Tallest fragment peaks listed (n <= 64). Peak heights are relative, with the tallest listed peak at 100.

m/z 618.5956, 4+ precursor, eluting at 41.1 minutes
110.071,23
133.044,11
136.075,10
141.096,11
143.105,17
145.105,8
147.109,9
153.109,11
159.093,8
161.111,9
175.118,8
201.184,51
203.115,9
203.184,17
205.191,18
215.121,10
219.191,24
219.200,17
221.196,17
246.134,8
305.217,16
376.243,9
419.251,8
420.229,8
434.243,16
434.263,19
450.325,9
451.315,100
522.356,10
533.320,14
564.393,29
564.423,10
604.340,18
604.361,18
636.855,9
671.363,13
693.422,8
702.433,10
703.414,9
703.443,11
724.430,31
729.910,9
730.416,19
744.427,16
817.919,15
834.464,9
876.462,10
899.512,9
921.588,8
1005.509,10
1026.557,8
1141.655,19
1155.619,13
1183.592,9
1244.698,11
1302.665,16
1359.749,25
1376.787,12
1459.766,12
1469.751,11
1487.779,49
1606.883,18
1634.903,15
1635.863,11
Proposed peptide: (itraq8)-EVNLRPQMSQFLC(cam)LK(itraq8) [99%]
Modified residues: an iTRAQ 8-plex tag on the N-terminus, carbamidomethylation on C13 and an iTRAQ 8-plex tag on K15
Theoretical neutral mass: 2470.3650 Da
Mass error: -4.7 ppm
Intensity explained: 35%
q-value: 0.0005
Protein match: Vav guanine nucleotide exchange factor 1 (VAV1, A0ABI8AQY7)
Organism: Felis catus
Order not shown by the fragments: N3-Q7
Fragment ions:
mz,ion
451.315,y1
564.393,y2
724.430,y3
419.251,y4 2+
434.263,b1
533.320,b2
1141.655,b7
636.855,b8 2+
1359.749,b9
1487.779,b10
817.919,b11 2+
899.512,b5-NH3
671.363,b9-H2O 2+
1469.751,b10-H2O

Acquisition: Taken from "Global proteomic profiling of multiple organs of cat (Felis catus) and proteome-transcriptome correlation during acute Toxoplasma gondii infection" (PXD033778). Species: Felis catus. Conditions of this sample: time: 7 days post-infection. Cleavage enzyme: trypsin. Spectra from TripleTOF 5600.